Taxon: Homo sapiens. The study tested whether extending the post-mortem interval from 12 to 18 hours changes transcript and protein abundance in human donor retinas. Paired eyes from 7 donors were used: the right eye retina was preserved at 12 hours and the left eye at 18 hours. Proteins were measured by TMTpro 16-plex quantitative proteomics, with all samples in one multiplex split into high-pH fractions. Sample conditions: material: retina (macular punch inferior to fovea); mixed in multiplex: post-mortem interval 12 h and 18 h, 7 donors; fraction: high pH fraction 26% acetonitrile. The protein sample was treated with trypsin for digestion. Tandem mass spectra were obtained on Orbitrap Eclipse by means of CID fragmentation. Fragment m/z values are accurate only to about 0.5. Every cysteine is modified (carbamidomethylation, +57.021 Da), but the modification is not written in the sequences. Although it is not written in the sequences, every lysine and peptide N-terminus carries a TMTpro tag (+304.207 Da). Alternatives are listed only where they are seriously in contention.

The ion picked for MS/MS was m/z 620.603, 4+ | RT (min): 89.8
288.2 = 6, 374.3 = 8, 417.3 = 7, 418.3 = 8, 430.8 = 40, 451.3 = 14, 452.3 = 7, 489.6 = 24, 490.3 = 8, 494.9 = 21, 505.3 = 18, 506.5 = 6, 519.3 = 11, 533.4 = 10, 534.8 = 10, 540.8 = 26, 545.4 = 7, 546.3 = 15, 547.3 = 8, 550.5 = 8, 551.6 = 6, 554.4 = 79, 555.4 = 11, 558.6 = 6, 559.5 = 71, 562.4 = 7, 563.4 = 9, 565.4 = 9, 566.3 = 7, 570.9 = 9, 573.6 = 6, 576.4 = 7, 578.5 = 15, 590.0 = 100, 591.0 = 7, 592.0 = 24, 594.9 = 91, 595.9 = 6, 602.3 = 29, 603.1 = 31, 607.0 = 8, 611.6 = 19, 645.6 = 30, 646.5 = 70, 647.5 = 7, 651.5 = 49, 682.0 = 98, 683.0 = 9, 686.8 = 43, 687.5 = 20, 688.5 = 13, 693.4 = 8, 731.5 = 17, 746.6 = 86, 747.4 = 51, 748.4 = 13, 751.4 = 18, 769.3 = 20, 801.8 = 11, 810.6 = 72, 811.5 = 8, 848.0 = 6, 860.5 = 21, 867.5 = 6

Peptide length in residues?
Number of residues: 16.

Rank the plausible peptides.
ALEELQEALAEKEELR
Match probability: 0.99
Alternative assignments: none

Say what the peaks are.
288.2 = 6 [y2+], 374.3 = 8 [none], 417.3 = 7 [y3+], 418.3 = 8 [none], 430.8 = 40 [none], 451.3 = 14 [none], 452.3 = 7 [none], 489.6 = 24 [none], 490.3 = 8 [none], 494.9 = 21 [none], 505.3 = 18 [none], 506.5 = 6 [none], 519.3 = 11 [none], 533.4 = 10 [none], 534.8 = 10 [none], 540.8 = 26 [y11+++], 545.4 = 7 [none], 546.3 = 15 [y4+], 547.3 = 8 [none], 550.5 = 8 [none], 551.6 = 6 [none], 554.4 = 79 [y6++], 555.4 = 11 [none], 558.6 = 6 [none], 559.5 = 71 [none], 562.4 = 7 [none], 563.4 = 9 [none], 565.4 = 9 [none], 566.3 = 7 [none], 570.9 = 9 [none], 573.6 = 6 [none], 576.4 = 7 [none], 578.5 = 15 [y12+++], 590.0 = 100 [y7++], 591.0 = 7 [none], 592.0 = 24 [none], 594.9 = 91 [b8++], 595.9 = 6 [none], 602.3 = 29 [none], 603.1 = 31 [none], 607.0 = 8 [none], 611.6 = 19 [none], 645.6 = 30 [none], 646.5 = 70 [y8++], 647.5 = 7 [none], 651.5 = 49 [b9++], 682.0 = 98 [y9++], 683.0 = 9 [none], 686.8 = 43 [b10++], 687.5 = 20 [none], 688.5 = 13 [none], 693.4 = 8 [none], 731.5 = 17 [none], 746.6 = 86 [y10++], 747.4 = 51 [none], 748.4 = 13 [none], 751.4 = 18 [b11++], 769.3 = 20 [none], 801.8 = 11 [none], 810.6 = 72 [y11++], 811.5 = 8 [none], 848.0 = 6 [none], 860.5 = 21 [b5+], 867.5 = 6 [none]

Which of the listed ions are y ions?
y2, y3, y4, y6, y7, y8, y9, y10, y11 and y12.

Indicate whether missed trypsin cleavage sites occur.
1 missed: after K12.

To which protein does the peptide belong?
Protein Hook homolog 1 (HOOK1, Q9UJC3), residues 183 to 198.